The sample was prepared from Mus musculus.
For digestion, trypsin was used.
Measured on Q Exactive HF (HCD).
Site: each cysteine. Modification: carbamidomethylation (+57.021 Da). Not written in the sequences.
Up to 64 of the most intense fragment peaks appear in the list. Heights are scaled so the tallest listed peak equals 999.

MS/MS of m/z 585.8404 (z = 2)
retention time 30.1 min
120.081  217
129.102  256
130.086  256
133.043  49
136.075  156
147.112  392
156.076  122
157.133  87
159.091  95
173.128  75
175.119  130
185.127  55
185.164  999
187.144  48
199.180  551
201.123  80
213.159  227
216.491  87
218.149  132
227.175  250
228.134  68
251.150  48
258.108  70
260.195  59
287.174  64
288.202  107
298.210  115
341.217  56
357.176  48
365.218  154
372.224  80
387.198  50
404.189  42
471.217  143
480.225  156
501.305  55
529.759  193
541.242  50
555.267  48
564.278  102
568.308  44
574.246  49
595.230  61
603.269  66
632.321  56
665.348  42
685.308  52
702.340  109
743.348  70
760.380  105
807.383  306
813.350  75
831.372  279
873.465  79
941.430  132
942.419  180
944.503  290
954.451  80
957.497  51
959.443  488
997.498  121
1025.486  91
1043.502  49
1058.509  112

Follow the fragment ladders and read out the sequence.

Charge 2+ and m/z 585.8404 put the neutral mass of the precursor at 1169.666 Da.

The y series goes from the C-terminus, and its starting value is water plus a proton (19.018):
y1 147.112: +128.094 = K
y2 260.195: +113.083 = L/I
y 632.321: +372.126 = residues not identified by this step
y 760.380: +128.059 = Q
y 873.465: +113.085 = L/I
y 944.503: +71.038 = A
End of the y ladder to MH+: 226.17 = maybe L/I + L/I

b ladder from the N-terminus, baseline proton = 1.007:
b2 227.175: +226.168 = maybe L/I + L/I
b3 298.210: +71.035 = A

Result: [226.168 Da]ALQ[372.126 Da]LK, incomplete where a mass is shown. Each L may be isoleucine.

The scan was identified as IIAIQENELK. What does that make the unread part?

II weighs 226.168, for the gap of 226.168.
ENE weighs 372.128, for the gap of 372.126.
Calculated mass 1169.666 Da; observed 1169.666 Da.

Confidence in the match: 99%
Ions assigned:
129.102: y1-H2O
130.086: y1-NH3
147.112: y1
199.180: a2
227.175: b2
260.195: y2
298.210: b3
357.176: internal NEL
632.321: y5
743.348: y6-NH3
760.380: y6
873.465: y7
944.503: y8